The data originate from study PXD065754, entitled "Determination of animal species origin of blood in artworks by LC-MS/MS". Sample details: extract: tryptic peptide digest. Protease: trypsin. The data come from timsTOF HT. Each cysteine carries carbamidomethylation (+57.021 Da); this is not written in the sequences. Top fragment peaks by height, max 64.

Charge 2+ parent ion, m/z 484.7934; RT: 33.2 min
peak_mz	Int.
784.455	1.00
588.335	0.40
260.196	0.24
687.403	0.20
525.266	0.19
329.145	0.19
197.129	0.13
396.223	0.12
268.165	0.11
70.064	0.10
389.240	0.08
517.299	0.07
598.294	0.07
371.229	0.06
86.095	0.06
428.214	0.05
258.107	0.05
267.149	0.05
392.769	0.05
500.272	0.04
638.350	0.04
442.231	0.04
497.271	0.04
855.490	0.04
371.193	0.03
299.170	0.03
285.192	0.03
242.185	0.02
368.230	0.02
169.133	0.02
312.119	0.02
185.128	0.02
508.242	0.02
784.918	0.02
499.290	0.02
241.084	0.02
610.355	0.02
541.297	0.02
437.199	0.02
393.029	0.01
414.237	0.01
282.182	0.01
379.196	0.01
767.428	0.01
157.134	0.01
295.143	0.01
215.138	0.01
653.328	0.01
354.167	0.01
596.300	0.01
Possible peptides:
- LAPVAQELK: confident, 99%
Modifications: none
Chemical formula: C44H77N11O13
Monoisotopic mass: 967.5702 Da
Precursor mass error: +2.1 ppm
Cleavages seen: 7 of 8
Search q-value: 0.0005
What each peak is: 70.064 [imm P], 86.095 [imm L/I], 157.134 [a2+], 169.133 [int(PV-CO)], 185.128 [b2+], 197.129 [int(PV)], 242.185 [y2-H2O+], 258.107 [int(QE)], 260.196 [y2+], 268.165 [int(APV)], 282.182 [b3+], 299.170 [int(VAQ)], 329.145 [int(AQE)], 371.193 [int(QEL)], 371.229 [y3-H2O+], 389.240 [y3+], 396.223 [int(PVAQ)], 428.214 [int(VAQE)], 442.231 [int(AQEL)], 499.290 [y4-H2O+], 500.272 [y4-NH3+], 517.299 [y4+], 525.266 [int(PVAQE)], 588.335 [y5+], 638.350 [int(PVAQEL)], 687.403 [y6+], 767.428 [y7-NH3+], 784.455 [y7+], 855.490 [y8+]